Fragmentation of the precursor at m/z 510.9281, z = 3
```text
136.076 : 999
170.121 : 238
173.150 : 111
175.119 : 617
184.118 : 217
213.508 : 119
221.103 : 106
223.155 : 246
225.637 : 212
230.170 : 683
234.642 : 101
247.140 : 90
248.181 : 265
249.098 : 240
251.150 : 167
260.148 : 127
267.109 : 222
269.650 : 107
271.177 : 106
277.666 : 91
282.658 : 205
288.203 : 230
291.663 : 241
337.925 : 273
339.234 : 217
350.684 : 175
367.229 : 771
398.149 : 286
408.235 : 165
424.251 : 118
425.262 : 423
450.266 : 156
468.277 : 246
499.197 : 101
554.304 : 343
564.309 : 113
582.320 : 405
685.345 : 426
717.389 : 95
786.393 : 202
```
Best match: (tmt)-HTNYTMEHIR, probability 50%; else (tmt)-HTNYTMEHLR, probability 50%
Mass alone cannot separate the I and L versions.
Observed mass: 1529.762 Da
Ion assignments, assuming the first: 136.08 imm(Y); 175.12 y1; 184.12 b1^2; 223.16 int(HI-CO); 225.64 b2-H2O^2; 230.17 tag ion; 234.64 b2^2; 249.10 int(EH-H2O); 251.15 int(HI); 267.11 int(EH); 271.18 y2-NH3; 282.66 b3-H2O^2; 288.20 y2; 291.66 b3^2; 339.23 a1; 367.23 b1; 398.15 int(MEH); 408.24 y3-NH3; 425.26 y3; 450.27 b2-H2O; 468.28 b2; 499.20 int(TMEH); 554.30 y4; 564.31 b3-H2O; 582.32 b3; 685.35 y5; 786.39 y6

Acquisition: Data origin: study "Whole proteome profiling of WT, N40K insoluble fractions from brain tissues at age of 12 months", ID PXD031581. The sample was sourced from Mus musculus. Recorded for this sample: run type: fraction series; material: hippocampus; time: 12 months of age; extract: RIPA-insoluble fraction (8 M urea, 2% SDS); tmt mix: wild type and N40K transgenic; fraction: 35. The proteins were cleaved with trypsin. Mass spectrometer Q Exactive HF, fragmentation HCD.